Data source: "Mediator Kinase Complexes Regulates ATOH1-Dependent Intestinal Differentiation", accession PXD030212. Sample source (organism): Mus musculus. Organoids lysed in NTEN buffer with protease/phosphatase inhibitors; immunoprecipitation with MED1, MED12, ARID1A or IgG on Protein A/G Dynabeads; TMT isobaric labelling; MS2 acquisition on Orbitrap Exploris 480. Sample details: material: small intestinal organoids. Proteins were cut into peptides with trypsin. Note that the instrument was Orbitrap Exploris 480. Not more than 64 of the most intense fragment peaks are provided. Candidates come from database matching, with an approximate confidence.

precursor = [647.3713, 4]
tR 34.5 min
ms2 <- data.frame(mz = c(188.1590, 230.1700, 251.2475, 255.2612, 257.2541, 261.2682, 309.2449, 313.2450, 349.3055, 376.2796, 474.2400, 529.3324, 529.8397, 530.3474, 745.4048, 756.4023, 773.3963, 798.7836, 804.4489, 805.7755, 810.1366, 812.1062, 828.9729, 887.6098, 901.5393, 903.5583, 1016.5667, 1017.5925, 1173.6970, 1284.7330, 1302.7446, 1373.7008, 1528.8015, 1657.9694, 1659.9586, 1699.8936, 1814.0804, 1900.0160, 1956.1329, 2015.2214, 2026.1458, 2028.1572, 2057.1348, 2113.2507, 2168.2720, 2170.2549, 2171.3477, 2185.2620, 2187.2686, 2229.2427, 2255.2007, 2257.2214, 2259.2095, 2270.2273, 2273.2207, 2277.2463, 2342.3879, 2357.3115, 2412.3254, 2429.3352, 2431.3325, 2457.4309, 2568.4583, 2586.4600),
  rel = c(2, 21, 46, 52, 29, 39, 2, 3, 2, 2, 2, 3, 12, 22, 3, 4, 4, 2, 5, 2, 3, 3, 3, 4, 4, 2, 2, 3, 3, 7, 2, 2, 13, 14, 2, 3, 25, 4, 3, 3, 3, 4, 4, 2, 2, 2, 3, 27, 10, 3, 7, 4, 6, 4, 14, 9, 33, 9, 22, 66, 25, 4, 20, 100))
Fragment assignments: {"376.2796": "y1 +K(+229.16)", "530.3474": "y3 +PG", "887.6098": "y4 +K(+229.16)", "529.8397": "y6++ +GN", "1173.6970": "y7 +D", "1302.7446": "y8 +E", "1814.0804": "y11 +PGK(+229.16)", "2171.3477": "y12 +K(+229.16)", "2342.3879": "y14 +GN", "2457.4309": "y15 +D", "773.3963": "b5", "1284.7330": "b8 +PGK(+229.16)", "1528.8015": "b10 +ED", "1699.8936": "b12 +GN", "2057.1348": "b13 +K(+229.16)", "756.4023": "b10-NH3++", "745.4048": "a5", "2586.4600": "prec", "230.1700": "tag ion"}
Candidates: {"EDGNK(+229.16)PGK(+229.16)EDGNK(+229.16)PGK(+229.16)": "99%"}
Modified residues: a TMT 6/10/11-plex tag on K5, a TMT 6/10/11-plex tag on K8, a TMT 6/10/11-plex tag on K13 and a TMT 6/10/11-plex tag on K16 | Elemental formula: C100[13C]16H192N26[15N]4O35 | Calculated mass: 2585.4585 Da | Share of listed intensity explained: 36% | Cleavages seen: 10 of 15 | Residues whose order the peaks leave open: G3-N4, P6-K8, G11-N12, P14-G15